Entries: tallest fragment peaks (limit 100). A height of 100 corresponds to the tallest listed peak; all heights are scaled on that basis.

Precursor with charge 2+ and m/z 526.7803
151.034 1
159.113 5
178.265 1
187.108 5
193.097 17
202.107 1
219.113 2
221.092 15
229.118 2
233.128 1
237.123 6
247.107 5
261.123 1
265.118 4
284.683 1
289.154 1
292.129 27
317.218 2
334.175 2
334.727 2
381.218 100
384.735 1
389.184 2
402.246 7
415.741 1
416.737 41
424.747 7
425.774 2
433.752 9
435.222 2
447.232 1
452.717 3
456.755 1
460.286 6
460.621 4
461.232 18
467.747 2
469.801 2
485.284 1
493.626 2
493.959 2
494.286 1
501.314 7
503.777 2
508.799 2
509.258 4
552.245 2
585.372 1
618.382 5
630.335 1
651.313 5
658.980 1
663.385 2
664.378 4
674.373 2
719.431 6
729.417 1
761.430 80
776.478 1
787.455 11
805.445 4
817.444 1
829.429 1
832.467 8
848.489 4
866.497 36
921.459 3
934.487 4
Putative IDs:
* GYAPYVNRI: high
Mods: none | Monoisotopic mass: 1051.5451 Da | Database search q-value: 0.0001 | From protein: Procollagen-lysine,2-oxoglutarate 5-dioxygenase 2 (PLOD2, O00469) | Position in protein: 171-179 | Organism: Homo sapiens | Observed mass: 1051.546 Da | Order taken from the database: G1-Y2, N7-R8
Fragment annotation: y3 (402.246) | y4 (501.314) | y5 (664.378) | y6 (761.430) | y6²⁺ (381.218) | y7 (832.467) | y7²⁺ (416.737) | b2 (221.092) | b3 (292.129) | b4 (389.184) | b5 (552.245) | b6 (651.313) | b8 (921.459) | b8²⁺ (461.232) | b8-NH3²⁺ (452.717) | a2 (193.097) | int(PY-CO) (233.128) | int(PY) (261.123) | int(PYVNR) (630.335)
Further peaks fit a co-eluting peptide: SVFTSTIVAK, 2+, precursor 526.80. Ions: b2 (187.108) | y3 (317.218) | b3 (334.175) | b4 (435.222) | y6 (618.382) | y7 (719.431) | y8 (866.497)

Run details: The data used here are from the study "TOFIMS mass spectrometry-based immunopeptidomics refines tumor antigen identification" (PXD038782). Source species: Homo sapiens. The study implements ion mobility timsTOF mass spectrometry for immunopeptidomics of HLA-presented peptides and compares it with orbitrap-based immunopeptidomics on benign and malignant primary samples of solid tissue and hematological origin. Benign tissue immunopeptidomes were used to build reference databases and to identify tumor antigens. Conditions of this sample: extract: HLA ligand immunoaffinity purification; method: Orbitrap Fusion Lumos DDA. These peptides were analyzed without prior protease digestion. Frag. method: CID.